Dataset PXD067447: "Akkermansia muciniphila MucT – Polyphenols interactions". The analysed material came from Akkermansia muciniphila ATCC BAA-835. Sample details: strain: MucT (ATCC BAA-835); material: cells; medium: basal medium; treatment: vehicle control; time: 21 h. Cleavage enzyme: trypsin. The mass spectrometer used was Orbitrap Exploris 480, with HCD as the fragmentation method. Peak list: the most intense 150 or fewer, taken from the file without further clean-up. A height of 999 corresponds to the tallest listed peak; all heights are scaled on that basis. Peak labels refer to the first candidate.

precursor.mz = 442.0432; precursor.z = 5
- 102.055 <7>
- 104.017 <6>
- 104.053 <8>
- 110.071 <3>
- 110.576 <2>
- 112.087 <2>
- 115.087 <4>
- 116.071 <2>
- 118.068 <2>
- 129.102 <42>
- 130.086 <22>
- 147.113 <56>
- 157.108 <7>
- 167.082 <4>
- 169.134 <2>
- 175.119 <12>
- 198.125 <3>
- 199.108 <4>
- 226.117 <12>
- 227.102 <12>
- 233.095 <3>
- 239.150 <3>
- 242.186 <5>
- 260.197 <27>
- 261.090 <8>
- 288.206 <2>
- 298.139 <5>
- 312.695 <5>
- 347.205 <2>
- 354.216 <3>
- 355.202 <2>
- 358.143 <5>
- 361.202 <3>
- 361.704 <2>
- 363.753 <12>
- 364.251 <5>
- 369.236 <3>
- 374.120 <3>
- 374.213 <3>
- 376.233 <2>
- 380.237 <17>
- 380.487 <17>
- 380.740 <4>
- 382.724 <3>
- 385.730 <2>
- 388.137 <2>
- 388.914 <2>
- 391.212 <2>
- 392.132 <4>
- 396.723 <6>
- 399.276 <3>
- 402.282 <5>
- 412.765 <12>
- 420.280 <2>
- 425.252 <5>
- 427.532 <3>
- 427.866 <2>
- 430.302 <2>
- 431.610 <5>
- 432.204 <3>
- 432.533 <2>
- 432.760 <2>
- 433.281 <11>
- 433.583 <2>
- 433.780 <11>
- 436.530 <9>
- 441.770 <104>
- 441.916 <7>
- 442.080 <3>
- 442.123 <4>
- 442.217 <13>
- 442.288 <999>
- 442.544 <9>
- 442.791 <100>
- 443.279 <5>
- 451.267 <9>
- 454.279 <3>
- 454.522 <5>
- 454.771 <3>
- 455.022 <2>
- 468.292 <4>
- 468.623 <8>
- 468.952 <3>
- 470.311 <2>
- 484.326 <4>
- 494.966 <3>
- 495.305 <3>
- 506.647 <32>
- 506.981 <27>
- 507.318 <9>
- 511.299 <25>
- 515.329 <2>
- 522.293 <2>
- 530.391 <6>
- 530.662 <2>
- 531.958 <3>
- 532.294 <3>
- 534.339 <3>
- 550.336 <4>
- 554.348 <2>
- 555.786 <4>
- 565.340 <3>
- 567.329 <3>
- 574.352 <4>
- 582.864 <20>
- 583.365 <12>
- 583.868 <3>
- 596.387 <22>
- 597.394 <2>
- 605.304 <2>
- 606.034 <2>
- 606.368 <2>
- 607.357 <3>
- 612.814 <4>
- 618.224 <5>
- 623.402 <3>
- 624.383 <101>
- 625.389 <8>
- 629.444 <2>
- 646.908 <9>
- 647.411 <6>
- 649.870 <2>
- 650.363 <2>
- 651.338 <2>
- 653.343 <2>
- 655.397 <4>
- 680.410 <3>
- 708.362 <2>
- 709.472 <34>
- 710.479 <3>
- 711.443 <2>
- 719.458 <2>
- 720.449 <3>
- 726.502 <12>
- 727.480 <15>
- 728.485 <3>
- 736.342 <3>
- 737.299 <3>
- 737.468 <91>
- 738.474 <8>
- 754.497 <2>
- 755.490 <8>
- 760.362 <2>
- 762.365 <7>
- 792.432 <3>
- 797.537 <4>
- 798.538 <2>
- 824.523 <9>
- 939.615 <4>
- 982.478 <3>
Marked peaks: 709.47 y6-NH3+, 506.65 y14+++, 506.98 y14+++ isotope, 582.86 y11++, 175.12 y1+, 726.50 y6+, 363.75 y6++, 583.37 y11++ isotope, 507.32 y14+++ 2nd isotope, 646.91 y12++, 451.27 int PQKP, 104.05 imm M, 261.09 b2+, 157.11 y1-H2O+, 102.06 a1+, 647.41 y12++ isotope, 618.22 b5+, 298.14 int PEA, 431.61 y12+++, 402.28 y3+, 425.25 int APQK, 364.25 y6++ isotope, 358.14 int MPE, 392.13 b3+, 797.54 y7+, 939.62 y9+, 574.35 y11-NH3++, 710.48 y6-NH3+ isotope, 399.28 y7++, 233.10 a2+, 583.87 y11++ 2nd isotope, 374.12 b3-H2O+, 534.34 y10++, 354.22 int PQK, 629.44 y5+, 470.31 y9++, 388.91 y11+++, 112.09 imm R-NH3, 650.36 int PQKPQA, 798.54 y7+ isotope
Rank 1: EMMPEAPQKPQAAAPVKVKR
Confidence in the match: near certain, 99%
Other candidates: none found
Formula: C96H164N28O27S2; Precursor mass error: +1.5 ppm; Matched intensity: 13%; Bond coverage: 13 of 19; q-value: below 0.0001; Protein's organism: Akkermansia muciniphila